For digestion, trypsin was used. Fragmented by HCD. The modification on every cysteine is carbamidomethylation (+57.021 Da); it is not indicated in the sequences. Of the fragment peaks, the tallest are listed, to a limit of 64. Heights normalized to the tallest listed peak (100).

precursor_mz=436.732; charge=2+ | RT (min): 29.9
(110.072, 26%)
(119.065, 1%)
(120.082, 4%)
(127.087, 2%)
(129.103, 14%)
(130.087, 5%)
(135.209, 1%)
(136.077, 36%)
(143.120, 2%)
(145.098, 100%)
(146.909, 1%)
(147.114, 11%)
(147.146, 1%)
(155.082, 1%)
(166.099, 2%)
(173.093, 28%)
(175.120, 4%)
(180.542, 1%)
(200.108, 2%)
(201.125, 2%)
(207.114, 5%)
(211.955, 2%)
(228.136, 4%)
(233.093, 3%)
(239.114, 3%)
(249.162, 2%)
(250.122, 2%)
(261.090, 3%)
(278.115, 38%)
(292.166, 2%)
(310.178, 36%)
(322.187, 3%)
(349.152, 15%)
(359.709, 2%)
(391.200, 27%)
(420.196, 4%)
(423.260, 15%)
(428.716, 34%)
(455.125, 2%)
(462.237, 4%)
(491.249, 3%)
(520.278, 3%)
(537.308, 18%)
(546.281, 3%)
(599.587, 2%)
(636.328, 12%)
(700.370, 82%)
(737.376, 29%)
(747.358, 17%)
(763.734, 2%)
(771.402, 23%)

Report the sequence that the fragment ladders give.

The neutral mass calculated from the precursor m/z 436.732 and charge 2+ is 871.449 Da.

The y ladder begins at 19.018 (water plus a proton) and is read from the C-terminus:
y1 147.114: +128.096 = K
y2 310.178: +163.064 = Y
y3 423.260: +113.082 = L/I
y4 537.308: +114.048 = N
y5 700.370: +163.062 = Y
y6 771.402: +71.032 = A
Remaining mass between the last y ion and MH+: 101.05 = T

So the match is TAYNLYK, and its mass works out to 871.444 Da. The steps do not tell L from I, so the letters chosen there are not shown by the ladders.

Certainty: 99%
Identified fragments:
m/z 129.103: y1-H2O
m/z 130.087: y1-NH3
m/z 136.077: imm. Y
m/z 145.098: a2
m/z 147.114: y1
m/z 155.082: b2-H2O
m/z 173.093: b2
m/z 228.136: int. NL
m/z 250.122: int. YN-CO
m/z 278.115: int. YN
m/z 292.166: y2-H2O
m/z 310.178: y2
m/z 349.152: int. AYN
m/z 391.200: int. YNL
m/z 423.260: y3
m/z 462.237: int. AYNL
m/z 520.278: y4-NH3
m/z 537.308: y4
m/z 700.370: y5
m/z 771.402: y6